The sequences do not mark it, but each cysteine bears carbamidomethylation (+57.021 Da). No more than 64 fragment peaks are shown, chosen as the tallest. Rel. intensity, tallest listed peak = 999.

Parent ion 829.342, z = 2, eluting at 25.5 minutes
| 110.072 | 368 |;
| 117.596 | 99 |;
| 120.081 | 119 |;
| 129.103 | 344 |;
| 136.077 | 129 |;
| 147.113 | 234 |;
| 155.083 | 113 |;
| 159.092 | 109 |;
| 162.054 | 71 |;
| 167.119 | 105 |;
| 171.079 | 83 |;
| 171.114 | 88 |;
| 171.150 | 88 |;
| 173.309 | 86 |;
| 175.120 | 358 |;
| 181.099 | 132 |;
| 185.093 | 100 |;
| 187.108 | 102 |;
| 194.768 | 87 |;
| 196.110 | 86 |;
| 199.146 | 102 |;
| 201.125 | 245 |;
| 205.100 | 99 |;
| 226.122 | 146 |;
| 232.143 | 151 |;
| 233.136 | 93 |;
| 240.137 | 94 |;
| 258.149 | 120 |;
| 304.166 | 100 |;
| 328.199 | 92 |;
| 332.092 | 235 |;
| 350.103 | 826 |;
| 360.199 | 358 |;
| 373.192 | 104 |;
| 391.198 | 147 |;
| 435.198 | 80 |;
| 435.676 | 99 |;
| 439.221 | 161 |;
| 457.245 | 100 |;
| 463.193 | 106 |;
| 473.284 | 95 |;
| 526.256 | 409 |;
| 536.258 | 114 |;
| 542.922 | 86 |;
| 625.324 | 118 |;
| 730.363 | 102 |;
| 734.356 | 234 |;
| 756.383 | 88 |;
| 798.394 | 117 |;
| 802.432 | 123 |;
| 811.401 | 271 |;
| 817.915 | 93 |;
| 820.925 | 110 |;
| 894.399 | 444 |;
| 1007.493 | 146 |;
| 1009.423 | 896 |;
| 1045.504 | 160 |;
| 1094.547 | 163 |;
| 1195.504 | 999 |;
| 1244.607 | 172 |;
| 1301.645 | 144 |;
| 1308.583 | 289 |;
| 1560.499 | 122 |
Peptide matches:
* DSM(ox)IWDCTCIGAGR, probability 0.99
Modified residues: oxidation on M3; Monoisotopic mass: 1656.6694 Da; Intensity explained: 44%; Cleavages seen: 9 of 13; Source protein: Fibronectin (FN1, P02751); Protein positions: 117-130; Species: Homo sapiens; Observed mass: 1656.669 Da; Order not shown by the fragments: D1-M3, T8-C9, G11-A12
Identified fragments:
175.120: y1 +R
232.143: y2 +G
360.199: y4 +GA
473.284: y5 +I
734.356: y7 +TC
894.399: y8 +C
1009.423: y9 +D
1195.504: y10 +W
1308.583: y11 +I
350.103: b3 +DSM(ox)
463.193: b4 +I
332.092: b3-18
171.114: internal IG
159.092: W immonium

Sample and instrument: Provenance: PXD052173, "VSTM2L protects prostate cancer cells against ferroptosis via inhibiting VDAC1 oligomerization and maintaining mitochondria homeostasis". In terms of species, the sample is from Homo sapiens. Experimental condition: strain: LNCaP; material: cells; health: prostate cancer; genotype: overexpression of Flag-VDAC1; treatment: anti-Flag pull-down of VDAC1; extract: anti-Flag immunoprecipitate, gel bands. Cleavage enzyme: trypsin. Acquired on Q Exactive HF with HCD.